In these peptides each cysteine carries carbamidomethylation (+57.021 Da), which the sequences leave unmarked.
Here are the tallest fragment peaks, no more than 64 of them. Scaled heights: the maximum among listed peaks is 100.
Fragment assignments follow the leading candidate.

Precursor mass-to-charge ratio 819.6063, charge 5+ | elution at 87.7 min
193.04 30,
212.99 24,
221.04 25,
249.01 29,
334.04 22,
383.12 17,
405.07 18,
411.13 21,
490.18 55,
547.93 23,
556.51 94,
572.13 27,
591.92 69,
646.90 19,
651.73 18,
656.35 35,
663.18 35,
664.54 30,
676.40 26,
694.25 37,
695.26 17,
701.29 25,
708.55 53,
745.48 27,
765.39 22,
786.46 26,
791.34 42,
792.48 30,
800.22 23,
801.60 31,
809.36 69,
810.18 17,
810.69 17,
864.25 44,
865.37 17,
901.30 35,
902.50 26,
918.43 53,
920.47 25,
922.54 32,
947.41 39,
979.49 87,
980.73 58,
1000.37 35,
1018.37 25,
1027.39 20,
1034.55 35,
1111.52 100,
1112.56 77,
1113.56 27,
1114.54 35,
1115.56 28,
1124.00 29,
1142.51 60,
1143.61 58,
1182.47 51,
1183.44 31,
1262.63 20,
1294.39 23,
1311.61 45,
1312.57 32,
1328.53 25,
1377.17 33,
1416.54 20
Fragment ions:
  1111.52 y9
  979.49 b9
  1112.56 y9+i
  809.36 b7
  591.92 y10^2
  1142.51 b10
  490.18 b9^2
  918.43 y23^3
  1182.47 y10
  1311.61 y11
  791.34 b7-H2O
  947.41 y24^3
  663.18 y5
  656.35 y11^2
  901.30 y7
  922.54 b8
  1312.57 y11+i
  1183.44 y10+i
  1124.00 y19^2
  786.46 y13^2
  1328.53 y22^2
  212.99 b2
  800.22 y6
  411.13 y3
  405.07 b7^2
  810.18 b7+i
Match: DPERPITIGYISPDFFTHSVSYFIEAPLTHHDYTK 99%
Mass error: +1.3 ppm; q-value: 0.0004; Neutral mass: 4092.995 Da

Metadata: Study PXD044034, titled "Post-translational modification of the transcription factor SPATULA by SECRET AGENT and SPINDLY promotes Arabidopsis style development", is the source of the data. The material is from Arabidopsis thaliana. Recorded for this sample: material: inflorescence. Digestion protease: trypsin. The fragmentation method was HCD, and the measurements were made on Orbitrap Fusion. Expect fragment mass errors of up to 0.5 m/z.